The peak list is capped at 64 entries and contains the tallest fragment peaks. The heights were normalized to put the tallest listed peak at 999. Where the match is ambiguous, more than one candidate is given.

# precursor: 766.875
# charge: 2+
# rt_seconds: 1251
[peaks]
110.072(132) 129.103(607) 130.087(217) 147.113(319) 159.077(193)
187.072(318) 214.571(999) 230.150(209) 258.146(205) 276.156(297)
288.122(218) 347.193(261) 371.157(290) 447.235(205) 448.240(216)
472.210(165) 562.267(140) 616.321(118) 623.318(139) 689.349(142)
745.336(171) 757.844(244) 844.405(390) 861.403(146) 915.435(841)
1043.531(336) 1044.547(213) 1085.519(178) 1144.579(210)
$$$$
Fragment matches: 129.10 -> y1-H2O, 130.09 -> y1-NH3, 147.11 -> y1, 159.08 -> a2, 187.07 -> b2, 230.15 -> internal-TK, 258.15 -> y2-H2O, 276.16 -> y2, 288.12 -> b3, 347.19 -> y3, 371.16 -> b4-H2O, 448.24 -> y4, 472.21 -> b5-H2O, 623.32 -> y12²⁺, 689.35 -> b7, 745.34 -> y7, 844.41 -> y8, 915.44 -> y9, 1043.53 -> y10, 1085.52 -> b11, 1144.58 -> y11
Ranking: {"GETTTKAVD(-h2o)AETAEK": "60%", "GETTTKAVDAE(-h2o)TAEK": "30%"}
The fragments leave the site open.
From protein: Immunoglobulin G-binding protein G (spg, P06654)
Protein positions: 310-324
Taxon: Streptococcus sp.

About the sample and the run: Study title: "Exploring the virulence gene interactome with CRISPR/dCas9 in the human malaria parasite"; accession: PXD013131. Taxon: Plasmodium falciparum 3D7. The study identifies proteins associated with var virulence gene regulatory elements in Plasmodium falciparum by targeting a tagged, catalytically inactive Cas9 to var promoters or introns, cross-linking, and immunoprecipitating chromatin for label-free proteomics. A non-targeted dCas9 strain served as background control, with replicate immunoprecipitations per strain. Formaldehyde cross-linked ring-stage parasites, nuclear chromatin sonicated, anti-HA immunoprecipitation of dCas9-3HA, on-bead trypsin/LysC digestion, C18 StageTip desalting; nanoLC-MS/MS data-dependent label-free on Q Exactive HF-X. Recorded for this sample: strain: 3D7. Digestion protease: trypsin. Tandem mass spectra were obtained on Q Exactive HF-X by means of HCD fragmentation.